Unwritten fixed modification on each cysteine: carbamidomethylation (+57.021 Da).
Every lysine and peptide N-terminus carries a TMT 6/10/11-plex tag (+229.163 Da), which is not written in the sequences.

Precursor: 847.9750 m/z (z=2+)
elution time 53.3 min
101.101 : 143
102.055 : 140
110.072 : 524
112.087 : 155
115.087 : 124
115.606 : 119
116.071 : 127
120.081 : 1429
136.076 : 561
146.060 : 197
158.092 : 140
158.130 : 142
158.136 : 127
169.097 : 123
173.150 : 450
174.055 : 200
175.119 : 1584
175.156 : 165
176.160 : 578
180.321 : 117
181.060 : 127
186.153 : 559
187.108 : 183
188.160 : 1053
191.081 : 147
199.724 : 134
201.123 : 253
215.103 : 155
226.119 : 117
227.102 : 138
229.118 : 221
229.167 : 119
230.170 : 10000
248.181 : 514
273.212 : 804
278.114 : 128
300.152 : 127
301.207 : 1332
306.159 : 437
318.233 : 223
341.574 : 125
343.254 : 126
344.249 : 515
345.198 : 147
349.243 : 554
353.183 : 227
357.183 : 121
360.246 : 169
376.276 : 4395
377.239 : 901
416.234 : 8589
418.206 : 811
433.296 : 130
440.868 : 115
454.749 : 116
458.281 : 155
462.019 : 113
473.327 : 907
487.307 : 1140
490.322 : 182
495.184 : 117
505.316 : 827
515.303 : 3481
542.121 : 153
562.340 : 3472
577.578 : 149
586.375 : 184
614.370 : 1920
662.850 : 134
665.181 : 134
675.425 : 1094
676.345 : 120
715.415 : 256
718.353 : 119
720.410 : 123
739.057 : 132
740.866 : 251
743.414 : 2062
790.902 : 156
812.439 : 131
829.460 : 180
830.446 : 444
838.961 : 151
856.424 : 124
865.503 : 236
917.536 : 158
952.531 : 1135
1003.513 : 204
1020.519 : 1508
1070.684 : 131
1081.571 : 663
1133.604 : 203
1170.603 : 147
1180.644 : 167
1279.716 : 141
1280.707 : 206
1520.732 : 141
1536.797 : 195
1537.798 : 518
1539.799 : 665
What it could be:
1. ADVVESW(+3.99)IGEK (prob. 0.90)
Mass error: +3.7 ppm | Intensity explained: 69% | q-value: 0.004 | Order taken from the database: none
Peak annotations: 376.28 [y1], 505.32 [y2], 562.34 [y3], 675.43 [y4], 865.50 [y5], 952.53 [y6], 1081.57 [y7], 1180.64 [y8], 1279.72 [y9], 301.21 [b1], 416.23 [b2], 515.30 [b3], 614.37 [b4], 743.41 [b5], 830.45 [b6], 1020.52 [b7], 1133.60 [b8], 812.44 [b6-H2O], 273.21 [a1], 487.31 [a3], 586.38 [a4], 715.42 [a5], 838.96 [prec-H2O++], 187.11 [DV-CO internal], 201.12 [VE-CO internal], 215.10 [DV internal], 229.12 [VE internal], 278.11 [SW(+3.99) internal], 102.06 [imm E], 230.17 [intact tag]

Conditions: Sample source (organism): Mus musculus. Experimental condition: strain: C57BL/6 background; material: tibialis anterior muscle; health: mixed: healthy and Duchenne muscular dystrophy models; time: 80 weeks of age; multiplexed genotypes: wild type, mdx, mdx52 (3 mice each); fraction: IEF fraction 26. Proteolytic enzyme: trypsin. Fragmentation by HCD; spectra measured on Q Exactive.